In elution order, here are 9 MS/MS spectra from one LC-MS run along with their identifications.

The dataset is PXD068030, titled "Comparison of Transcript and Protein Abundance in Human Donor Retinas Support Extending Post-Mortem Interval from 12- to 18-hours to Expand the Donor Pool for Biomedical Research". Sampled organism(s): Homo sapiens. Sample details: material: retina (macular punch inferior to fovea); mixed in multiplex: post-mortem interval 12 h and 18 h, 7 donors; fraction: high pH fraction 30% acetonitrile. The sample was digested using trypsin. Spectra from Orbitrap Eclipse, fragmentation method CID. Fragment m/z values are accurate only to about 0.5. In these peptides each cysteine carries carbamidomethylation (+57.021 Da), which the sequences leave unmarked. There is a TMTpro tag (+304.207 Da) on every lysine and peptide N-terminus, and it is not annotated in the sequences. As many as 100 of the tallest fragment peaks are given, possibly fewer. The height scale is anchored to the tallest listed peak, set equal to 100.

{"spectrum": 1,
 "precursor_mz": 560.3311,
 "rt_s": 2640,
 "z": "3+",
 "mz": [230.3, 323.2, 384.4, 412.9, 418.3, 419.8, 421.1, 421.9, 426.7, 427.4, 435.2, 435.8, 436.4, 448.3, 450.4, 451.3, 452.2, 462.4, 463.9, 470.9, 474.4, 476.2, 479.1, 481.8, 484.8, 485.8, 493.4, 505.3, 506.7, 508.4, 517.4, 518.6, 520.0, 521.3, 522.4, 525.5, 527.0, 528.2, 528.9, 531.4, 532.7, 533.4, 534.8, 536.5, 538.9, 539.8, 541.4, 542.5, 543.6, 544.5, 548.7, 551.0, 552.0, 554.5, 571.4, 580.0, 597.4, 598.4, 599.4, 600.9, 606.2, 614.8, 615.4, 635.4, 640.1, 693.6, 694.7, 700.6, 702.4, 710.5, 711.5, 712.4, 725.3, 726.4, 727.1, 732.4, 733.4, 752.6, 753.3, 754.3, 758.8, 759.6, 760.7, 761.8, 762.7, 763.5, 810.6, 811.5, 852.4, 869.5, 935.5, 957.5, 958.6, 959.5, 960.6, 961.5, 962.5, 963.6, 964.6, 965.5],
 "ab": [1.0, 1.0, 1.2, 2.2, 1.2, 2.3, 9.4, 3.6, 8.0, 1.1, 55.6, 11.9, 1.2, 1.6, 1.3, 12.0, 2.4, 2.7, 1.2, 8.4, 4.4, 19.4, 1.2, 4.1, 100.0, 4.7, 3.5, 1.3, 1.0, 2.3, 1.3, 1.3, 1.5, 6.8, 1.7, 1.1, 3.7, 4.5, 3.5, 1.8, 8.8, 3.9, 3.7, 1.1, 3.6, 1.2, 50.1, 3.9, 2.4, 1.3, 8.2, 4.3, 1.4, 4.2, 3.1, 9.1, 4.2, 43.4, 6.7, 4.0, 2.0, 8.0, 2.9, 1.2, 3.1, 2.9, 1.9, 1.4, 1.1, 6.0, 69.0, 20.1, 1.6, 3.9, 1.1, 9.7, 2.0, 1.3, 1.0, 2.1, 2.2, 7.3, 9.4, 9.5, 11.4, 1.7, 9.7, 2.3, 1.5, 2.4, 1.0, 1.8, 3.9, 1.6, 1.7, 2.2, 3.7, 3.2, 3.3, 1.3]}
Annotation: 484.8 [b(6)++], 711.5 [y(3)], 435.2 [b(5)++], 541.4 [b(7)++], 598.4 [y(2)], 712.4 [y(3) 13C], 476.2 [b(6)-NH3++ or b(6)-H2O++], 451.3 [y(1)], 732.4 [b(4)], 810.6 [y(4)], 580.0 [y(7)++], 614.8 [b(8)++], 521.3 [b(2)], 599.4 [y(2) 13C], 474.4 [y(5)++], 452.2 [y(1) 13C], 869.5 [b(5)], 811.5 [y(4) 13C], 733.4 [b(4) 13C], 522.4 [b(2) 13C]
Likeliest peptide: SEPNHVIFK [99%]
Error: +0.9 ppm; Cleavages seen: 6 of 8; Species: Homo sapiens

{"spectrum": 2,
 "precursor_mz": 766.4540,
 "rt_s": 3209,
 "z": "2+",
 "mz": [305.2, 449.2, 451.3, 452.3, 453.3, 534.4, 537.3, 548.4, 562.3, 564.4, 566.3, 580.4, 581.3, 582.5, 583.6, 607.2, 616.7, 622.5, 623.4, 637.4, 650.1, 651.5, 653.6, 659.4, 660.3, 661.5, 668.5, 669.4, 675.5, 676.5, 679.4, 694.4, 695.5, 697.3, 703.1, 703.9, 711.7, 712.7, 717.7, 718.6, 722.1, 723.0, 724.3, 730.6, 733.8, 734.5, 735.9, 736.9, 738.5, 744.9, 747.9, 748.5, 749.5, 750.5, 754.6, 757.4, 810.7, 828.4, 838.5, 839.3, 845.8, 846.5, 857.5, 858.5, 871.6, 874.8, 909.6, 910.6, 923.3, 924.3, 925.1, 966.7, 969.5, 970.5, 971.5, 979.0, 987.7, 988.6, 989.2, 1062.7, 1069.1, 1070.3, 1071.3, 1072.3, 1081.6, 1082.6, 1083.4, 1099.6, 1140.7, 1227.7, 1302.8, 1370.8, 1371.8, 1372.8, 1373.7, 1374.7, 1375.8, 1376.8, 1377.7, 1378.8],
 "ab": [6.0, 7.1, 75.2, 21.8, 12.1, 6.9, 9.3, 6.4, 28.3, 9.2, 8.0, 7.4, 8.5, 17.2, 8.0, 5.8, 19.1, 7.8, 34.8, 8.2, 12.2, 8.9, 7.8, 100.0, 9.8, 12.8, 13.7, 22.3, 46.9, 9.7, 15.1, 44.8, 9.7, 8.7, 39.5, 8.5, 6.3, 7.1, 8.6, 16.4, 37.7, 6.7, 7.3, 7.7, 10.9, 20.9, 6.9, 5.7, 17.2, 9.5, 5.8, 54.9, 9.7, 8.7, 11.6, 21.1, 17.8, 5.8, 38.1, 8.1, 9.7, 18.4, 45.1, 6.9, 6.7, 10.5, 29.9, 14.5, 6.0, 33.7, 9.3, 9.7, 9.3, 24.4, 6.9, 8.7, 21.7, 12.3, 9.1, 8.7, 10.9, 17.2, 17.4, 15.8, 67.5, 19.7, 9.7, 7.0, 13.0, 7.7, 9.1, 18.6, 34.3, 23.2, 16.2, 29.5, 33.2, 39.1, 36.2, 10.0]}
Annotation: 451.3 [y(1)], 1081.6 [b(8)], 675.5 [b(4)], 857.5 [y(5)], 694.4 [y(4)], 838.5 [b(5)], 623.4 [y(3)], 909.6 [b(6)], 562.3 [b(3)], 970.5 [y(6)], 452.3 [y(1) 13C], 757.4 [prec-H2O++], 1082.6 [b(8) 13C], 910.6 [b(6) 13C], 1140.7 [y(8)], 695.5 [y(4) 13C], 676.5 [b(4) 13C], 966.7 [b(7)], 839.3 [b(5) 13C], 566.3 [y(2)], 449.2 [b(2)], 858.5 [y(5) 13C], 534.4 [a(3)], 971.5 [y(6) 13C], 548.4 [y(2)-H2O]
Likeliest peptide: SGLLYAGDK [99%]
Error: +2.1 ppm; Cleavages seen: 8 of 8; Species: Homo sapiens

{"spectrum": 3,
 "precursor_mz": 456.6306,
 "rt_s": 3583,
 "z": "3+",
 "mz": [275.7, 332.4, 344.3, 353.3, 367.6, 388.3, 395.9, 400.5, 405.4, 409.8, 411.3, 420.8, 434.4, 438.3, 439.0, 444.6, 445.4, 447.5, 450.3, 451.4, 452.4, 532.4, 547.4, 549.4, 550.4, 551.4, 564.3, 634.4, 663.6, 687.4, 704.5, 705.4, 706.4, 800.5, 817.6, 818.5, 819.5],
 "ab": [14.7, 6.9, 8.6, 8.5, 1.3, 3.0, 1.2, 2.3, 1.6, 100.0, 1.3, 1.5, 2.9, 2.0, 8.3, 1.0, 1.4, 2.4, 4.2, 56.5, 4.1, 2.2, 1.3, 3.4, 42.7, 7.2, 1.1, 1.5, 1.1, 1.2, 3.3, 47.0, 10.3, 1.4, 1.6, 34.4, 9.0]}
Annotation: 409.8 [b(5)++], 451.4 [y(1)], 705.4 [b(4)], 550.4 [y(2)], 818.5 [b(5)], 275.7 [y(2)++], 706.4 [b(4) 13C], 819.5 [b(5) 13C], 344.3 [b(4)-H2O++], 353.3 [b(4)++], 551.4 [y(2) 13C], 332.4 [y(3)++], 450.3 [b(6)-H2O++], 452.4 [y(1) 13C], 532.4 [y(2)-H2O]
Likeliest peptide: ELSALVK [99%]
Error: +1.4 ppm; Cleavages seen: 3 of 6; Species: Homo sapiens

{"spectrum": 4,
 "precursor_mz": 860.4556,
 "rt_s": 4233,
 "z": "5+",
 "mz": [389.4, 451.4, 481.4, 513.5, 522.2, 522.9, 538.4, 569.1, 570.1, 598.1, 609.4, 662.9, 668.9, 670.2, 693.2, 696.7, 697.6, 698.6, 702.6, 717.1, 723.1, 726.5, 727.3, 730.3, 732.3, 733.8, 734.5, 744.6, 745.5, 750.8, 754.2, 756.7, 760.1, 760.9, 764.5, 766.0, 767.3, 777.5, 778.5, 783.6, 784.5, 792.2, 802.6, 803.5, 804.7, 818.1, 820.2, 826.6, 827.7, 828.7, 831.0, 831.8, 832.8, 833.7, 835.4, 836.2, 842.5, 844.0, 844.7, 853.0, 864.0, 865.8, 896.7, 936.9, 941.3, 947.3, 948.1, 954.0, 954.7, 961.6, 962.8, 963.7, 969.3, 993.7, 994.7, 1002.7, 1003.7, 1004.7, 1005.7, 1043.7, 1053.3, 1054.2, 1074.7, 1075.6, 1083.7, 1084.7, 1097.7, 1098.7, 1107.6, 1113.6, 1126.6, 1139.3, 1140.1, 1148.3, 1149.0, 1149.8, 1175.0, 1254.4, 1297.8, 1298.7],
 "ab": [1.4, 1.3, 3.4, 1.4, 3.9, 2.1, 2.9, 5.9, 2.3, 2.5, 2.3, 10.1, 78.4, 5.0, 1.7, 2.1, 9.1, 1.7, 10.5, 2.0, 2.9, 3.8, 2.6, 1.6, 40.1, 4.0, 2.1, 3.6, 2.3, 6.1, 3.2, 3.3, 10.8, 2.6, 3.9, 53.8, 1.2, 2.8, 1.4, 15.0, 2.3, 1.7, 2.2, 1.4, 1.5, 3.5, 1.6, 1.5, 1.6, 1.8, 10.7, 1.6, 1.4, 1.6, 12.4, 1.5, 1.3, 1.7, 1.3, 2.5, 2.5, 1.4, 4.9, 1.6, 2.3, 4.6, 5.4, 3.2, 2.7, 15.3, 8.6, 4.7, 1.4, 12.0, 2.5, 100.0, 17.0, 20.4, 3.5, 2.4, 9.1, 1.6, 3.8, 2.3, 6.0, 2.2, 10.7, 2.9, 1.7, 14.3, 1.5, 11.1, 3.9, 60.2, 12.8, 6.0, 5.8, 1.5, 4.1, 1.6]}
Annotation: 1002.7 [y(14)++], 1148.3 [b(17)++], 1004.7 [b(15)++], 961.6 [y(7)], 783.6 [b(11)++], 1113.6 [b(24)+++], 1139.3 [b(17)-H2O++], 1097.7 [b(16)++], 702.6 [y(15)+++], 697.6 [y(8)++], 1053.3 [y(15)++], 962.8 [y(7) 13C], 1297.8 [b(20)++], 538.4 [y(2)], 777.5 [y(5)], 609.4 [y(3)], 778.5 [y(5) 13C]
Likeliest peptide: AFQYVETHGEVCPANWTPDSPTIKPSPAASK [99%]
Error: +2.7 ppm; Cleavages seen: 10 of 30; Species: Homo sapiens

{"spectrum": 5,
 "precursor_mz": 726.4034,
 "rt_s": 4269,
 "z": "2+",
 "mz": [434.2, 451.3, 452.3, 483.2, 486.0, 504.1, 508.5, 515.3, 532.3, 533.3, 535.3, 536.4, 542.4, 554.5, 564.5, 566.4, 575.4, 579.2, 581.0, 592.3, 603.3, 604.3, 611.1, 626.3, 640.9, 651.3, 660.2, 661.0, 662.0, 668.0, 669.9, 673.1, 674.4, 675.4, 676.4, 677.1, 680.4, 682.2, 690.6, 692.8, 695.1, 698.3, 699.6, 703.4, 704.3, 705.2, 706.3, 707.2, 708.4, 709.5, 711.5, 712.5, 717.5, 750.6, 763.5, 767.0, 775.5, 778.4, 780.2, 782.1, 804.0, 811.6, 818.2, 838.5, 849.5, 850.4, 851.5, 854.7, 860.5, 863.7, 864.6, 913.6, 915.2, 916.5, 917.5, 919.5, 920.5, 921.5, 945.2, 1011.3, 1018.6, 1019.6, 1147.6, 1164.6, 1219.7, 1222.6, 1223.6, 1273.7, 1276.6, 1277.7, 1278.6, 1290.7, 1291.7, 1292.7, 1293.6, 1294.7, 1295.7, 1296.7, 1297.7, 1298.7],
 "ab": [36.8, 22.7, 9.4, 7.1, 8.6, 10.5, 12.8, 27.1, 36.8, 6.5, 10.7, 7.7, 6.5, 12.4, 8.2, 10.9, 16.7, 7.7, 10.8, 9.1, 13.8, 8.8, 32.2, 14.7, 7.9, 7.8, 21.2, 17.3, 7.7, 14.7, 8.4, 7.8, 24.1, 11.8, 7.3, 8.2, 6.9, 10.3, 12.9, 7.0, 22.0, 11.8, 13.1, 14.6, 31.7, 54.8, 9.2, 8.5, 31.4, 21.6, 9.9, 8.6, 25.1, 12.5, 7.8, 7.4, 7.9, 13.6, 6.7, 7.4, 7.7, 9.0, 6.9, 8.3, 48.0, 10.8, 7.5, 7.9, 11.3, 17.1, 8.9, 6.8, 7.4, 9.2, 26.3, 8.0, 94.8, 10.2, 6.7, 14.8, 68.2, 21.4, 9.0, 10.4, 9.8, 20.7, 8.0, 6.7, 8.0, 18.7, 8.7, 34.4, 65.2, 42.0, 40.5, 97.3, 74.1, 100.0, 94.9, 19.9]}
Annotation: 920.5 [b(6)], 1018.6 [y(9)], 849.5 [b(5)], 532.3 [y(4)], 434.2 [b(1)], 515.3 [y(4)-NH3], 917.5 [y(8)], 717.5 [prec-H2O++], 674.4 [y(6)], 1019.6 [y(9) 13C], 1277.7 [b(9)], 603.3 [y(5)], 778.4 [b(4)], 675.4 [y(6) 13C], 860.5 [y(7)], 850.4 [b(5) 13C], 535.3 [b(2)], 1164.6 [b(8)], 921.5 [b(6) 13C], 592.3 [b(3)], 1278.6 [b(9) 13C], 533.3 [y(4) 13C]
Likeliest peptide: ETGWAAPFLR [99%]
Error: +2.0 ppm; Cleavages seen: 8 of 9; Species: Homo sapiens

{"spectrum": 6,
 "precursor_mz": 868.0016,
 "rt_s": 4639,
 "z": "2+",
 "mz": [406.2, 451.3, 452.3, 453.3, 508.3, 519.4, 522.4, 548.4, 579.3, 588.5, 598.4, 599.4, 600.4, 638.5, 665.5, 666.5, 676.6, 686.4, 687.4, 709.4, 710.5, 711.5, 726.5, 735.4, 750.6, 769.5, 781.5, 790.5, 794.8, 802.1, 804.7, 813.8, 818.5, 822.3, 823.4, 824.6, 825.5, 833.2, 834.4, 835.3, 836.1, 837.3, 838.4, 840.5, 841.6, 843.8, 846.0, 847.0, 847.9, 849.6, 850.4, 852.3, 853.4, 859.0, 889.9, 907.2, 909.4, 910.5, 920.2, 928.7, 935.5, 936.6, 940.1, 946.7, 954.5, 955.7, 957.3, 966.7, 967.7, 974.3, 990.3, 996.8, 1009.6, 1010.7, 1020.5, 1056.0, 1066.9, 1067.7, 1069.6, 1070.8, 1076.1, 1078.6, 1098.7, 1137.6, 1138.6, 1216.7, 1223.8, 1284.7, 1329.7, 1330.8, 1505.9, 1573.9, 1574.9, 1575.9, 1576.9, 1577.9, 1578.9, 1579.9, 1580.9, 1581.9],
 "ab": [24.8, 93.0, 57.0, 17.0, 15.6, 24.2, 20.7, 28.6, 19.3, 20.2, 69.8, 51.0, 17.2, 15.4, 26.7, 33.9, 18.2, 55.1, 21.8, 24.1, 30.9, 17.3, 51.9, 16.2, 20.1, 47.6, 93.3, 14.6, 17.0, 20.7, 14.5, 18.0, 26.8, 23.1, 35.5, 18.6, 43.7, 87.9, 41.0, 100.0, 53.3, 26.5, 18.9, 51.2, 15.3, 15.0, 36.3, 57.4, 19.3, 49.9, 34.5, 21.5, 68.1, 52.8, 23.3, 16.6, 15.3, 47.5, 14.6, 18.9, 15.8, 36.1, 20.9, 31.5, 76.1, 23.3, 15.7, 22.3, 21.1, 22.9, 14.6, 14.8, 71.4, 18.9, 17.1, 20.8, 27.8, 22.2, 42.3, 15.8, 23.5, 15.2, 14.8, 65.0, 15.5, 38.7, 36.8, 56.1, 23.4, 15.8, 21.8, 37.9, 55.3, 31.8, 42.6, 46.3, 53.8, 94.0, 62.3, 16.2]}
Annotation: 781.5 [b(4)], 451.3 [y(1)], 954.5 [y(5)], 1009.6 [b(6)], 598.4 [y(2)], 1137.6 [b(7)], 1284.7 [b(8)], 859.0 [prec-H2O++], 726.5 [y(3)], 910.5 [b(5)], 825.5 [y(4)], 1069.6 [y(6)], 1216.7 [y(7)], 666.5 [b(3)], 665.5 [y(8)++], 406.2 [b(1)], 519.4 [b(2)], 709.4 [y(3)-NH3], 1329.7 [y(8)], 955.7 [y(5) 13C], 1010.7 [b(6) 13C], 1330.8 [y(8) 13C], 1070.8 [y(6) 13C], 1138.6 [b(7) 13C], 638.5 [a(3)]
Likeliest peptide: TLFDEVQFK [99%]
Error: +2.1 ppm; Cleavages seen: 8 of 8; Species: Homo sapiens

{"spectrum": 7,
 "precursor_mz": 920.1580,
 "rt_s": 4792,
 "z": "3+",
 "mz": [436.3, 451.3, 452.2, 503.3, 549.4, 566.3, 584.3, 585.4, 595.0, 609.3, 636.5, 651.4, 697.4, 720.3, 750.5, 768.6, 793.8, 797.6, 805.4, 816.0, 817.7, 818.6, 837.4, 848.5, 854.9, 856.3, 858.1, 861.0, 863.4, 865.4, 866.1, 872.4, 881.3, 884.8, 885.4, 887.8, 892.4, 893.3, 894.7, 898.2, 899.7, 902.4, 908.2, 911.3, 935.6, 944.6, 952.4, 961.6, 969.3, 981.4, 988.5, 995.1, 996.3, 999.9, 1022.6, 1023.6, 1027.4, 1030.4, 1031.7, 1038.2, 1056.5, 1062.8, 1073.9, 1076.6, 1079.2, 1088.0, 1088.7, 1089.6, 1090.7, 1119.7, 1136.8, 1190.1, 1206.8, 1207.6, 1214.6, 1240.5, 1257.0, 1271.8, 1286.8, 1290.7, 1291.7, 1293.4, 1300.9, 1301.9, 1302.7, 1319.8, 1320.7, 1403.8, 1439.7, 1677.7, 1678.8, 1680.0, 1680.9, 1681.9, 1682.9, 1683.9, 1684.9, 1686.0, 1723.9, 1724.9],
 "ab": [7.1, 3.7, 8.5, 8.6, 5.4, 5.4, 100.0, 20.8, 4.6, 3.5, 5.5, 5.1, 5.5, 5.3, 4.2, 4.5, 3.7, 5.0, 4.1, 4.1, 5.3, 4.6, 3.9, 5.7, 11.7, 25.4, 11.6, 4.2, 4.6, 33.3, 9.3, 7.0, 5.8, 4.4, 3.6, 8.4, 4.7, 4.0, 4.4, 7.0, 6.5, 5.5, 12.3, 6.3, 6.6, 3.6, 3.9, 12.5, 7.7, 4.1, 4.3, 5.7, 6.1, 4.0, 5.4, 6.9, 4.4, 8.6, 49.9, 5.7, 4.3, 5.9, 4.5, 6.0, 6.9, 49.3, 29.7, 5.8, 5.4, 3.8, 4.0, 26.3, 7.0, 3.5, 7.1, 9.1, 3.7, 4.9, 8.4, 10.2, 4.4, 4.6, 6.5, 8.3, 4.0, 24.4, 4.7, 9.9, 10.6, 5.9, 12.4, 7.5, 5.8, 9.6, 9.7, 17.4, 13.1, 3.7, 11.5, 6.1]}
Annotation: 584.3 [y(6)], 1031.7 [b(17)++], 1088.0 [b(18)++], 1319.8 [b(10)], 585.4 [y(6) 13C], 961.6 [b(6)], 1678.8 [y(17)-H2O], 1439.7 [y(14)], 452.2 [b(1)], 1680.0 [y(17)-H2O 13C], 1206.8 [b(9)], 899.7 [y(18)++], 1062.8 [b(7)], 848.5 [b(5)], 697.4 [y(7)], 636.5 [y(12)++], 549.4 [b(2)], 1271.8 [y(12)], 1320.7 [b(10) 13C], 750.5 [y(8)-H2O], 1119.7 [b(8)], 1207.6 [b(9) 13C]
Likeliest peptide: FPEGLITGSLPASCQQALPPGSAR [98%]
Error: +2.8 ppm; Cleavages seen: 11 of 23; Species: Homo sapiens

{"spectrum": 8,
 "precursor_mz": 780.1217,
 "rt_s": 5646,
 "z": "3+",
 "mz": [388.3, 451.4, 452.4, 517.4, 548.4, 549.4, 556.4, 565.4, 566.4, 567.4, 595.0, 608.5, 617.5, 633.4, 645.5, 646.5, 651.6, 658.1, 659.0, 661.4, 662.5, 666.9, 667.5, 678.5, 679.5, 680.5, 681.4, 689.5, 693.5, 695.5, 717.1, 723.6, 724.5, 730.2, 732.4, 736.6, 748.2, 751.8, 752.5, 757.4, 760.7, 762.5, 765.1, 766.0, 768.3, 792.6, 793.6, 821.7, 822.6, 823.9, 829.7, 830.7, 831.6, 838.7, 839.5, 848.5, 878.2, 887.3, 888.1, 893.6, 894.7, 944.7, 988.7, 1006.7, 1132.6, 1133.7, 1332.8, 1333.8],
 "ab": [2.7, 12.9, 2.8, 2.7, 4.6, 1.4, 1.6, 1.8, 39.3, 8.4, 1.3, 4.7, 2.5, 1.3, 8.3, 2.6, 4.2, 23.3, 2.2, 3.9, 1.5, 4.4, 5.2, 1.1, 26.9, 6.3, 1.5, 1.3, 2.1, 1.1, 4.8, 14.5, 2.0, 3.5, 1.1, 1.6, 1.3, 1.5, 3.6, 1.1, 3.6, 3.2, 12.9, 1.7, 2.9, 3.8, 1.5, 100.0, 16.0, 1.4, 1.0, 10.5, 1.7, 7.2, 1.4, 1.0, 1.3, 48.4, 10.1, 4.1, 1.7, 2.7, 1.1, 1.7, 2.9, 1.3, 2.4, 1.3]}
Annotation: 821.7 [b(13)-H2O++], 887.3 [b(14)++], 566.4 [y(2)], 679.5 [y(3)], 658.1 [b(10)-H2O++], 723.6 [b(11)++], 765.1 [b(12)-H2O++], 451.4 [y(1)], 830.7 [b(13)++], 567.4 [y(2) 13C], 680.5 [y(3) 13C], 608.5 [b(9)-H2O++], 548.4 [y(2)-H2O], 666.9 [b(10)++], 893.6 [y(5)], 661.4 [y(3)-H2O], 792.6 [y(4)], 1132.6 [b(8)], 452.4 [y(1) 13C], 617.5 [b(9)++], 1332.8 [b(10)], 894.7 [y(5) 13C], 793.6 [y(4) 13C], 662.5 [y(3)-H2O 13C], 549.4 [y(2)-H2O 13C], 1133.7 [b(8) 13C], 1333.8 [b(10) 13C]
Likeliest peptide: DNSQVNAVTVLTLLDK [99%]
Error: +1.4 ppm; Cleavages seen: 8 of 15; Species: Homo sapiens

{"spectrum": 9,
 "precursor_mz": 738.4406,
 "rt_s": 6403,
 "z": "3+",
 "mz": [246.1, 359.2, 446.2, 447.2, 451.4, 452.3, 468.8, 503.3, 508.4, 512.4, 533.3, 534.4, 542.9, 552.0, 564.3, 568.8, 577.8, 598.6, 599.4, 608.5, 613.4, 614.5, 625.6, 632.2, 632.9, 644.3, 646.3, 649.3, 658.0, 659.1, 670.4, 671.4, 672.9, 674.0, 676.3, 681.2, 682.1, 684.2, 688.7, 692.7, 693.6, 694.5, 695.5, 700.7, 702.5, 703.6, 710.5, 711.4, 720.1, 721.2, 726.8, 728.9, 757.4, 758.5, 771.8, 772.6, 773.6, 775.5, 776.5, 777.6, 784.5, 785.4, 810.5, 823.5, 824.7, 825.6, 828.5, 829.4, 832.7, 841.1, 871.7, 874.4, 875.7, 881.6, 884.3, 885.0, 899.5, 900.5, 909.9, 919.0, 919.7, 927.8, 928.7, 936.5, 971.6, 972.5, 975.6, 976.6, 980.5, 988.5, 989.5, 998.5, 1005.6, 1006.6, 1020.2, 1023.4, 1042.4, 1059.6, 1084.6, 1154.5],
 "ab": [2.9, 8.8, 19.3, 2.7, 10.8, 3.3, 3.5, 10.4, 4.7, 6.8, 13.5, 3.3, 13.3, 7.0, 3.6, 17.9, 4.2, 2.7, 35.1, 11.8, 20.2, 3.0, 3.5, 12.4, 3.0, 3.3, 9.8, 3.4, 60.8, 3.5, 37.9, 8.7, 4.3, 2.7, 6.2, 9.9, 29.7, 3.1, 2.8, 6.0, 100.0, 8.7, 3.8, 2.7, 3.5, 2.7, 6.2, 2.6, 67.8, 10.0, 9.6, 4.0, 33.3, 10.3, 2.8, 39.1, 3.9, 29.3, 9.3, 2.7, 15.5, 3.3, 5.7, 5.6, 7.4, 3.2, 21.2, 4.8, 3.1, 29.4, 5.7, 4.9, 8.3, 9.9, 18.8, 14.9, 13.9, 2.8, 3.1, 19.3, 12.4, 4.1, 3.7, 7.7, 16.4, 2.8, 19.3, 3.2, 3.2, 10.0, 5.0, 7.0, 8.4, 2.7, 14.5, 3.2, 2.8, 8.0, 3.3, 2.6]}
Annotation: 693.6 [b(10)++], 720.1 [b(11)-H2O++], 658.0 [b(9)++], 772.6 [b(12)++], 670.4 [y(6)], 599.4 [y(12)++ or b(8)-H2O++], 757.4 [y(7)], 828.5 [y(8)], 971.6 [b(16)++], 1020.2 [b(17)++], 899.5 [y(9)], 503.3 [a(2)], 758.5 [y(7) 13C], 359.2 [y(3)], 671.4 [y(6) 13C], 998.5 [y(10)], 829.4 [y(8) 13C], 1084.6 [b(7)-H2O], 900.5 [y(9) 13C]
Likeliest peptide: IIIEELSLVAASPTLSPR [99%]
Error: -0.2 ppm; Cleavages seen: 8 of 17; Species: Homo sapiens